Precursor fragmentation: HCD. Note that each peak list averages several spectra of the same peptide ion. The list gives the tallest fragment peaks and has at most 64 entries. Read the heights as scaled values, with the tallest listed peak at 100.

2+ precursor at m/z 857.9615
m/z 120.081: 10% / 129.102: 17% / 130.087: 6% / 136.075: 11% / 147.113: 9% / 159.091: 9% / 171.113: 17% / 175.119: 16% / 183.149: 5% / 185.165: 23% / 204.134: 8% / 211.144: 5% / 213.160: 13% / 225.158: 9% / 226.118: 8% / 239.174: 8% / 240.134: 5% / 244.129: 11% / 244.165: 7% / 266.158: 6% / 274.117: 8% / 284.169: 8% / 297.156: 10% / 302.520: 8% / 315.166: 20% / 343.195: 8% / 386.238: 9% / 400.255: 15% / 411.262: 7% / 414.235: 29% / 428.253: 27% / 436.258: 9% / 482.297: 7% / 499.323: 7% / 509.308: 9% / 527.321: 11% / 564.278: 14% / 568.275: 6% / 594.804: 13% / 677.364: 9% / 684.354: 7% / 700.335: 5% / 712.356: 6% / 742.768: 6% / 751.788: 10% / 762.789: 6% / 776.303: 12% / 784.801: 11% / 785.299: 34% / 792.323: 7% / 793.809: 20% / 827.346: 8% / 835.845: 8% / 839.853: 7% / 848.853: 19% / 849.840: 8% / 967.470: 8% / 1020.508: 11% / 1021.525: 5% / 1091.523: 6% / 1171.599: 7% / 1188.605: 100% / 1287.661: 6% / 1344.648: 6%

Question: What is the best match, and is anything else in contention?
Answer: VALSGVPAGNTALC(+57.02)TVGK
P(correct): 99%

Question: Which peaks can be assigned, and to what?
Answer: {"129.102": "y1-18", "130.087": "y1-17", "147.113": "y1", "171.113": "b2", "204.134": "y2", "226.118": "int(PAG)", "244.129": "int(SGV)", "386.238": "y4-18", "400.255": "a5", "428.253": "b5", "499.323": "a6", "509.308": "b6-18", "527.321": "b6", "564.278": "y5", "594.804": "y12^2", "677.364": "y6", "1020.508": "y10", "1021.525": "b12-17", "1171.599": "y12-17", "1188.605": "y12", "1287.661": "y13"}

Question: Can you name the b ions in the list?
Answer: b2, b5 and b6.

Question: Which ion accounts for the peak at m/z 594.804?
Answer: The peak at m/z 594.804 is y12^2: the last 12 residues (PAGNTALCTVGK), charge 2+.

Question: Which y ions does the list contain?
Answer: y1, y2, y5, y6, y10, y12 and y13.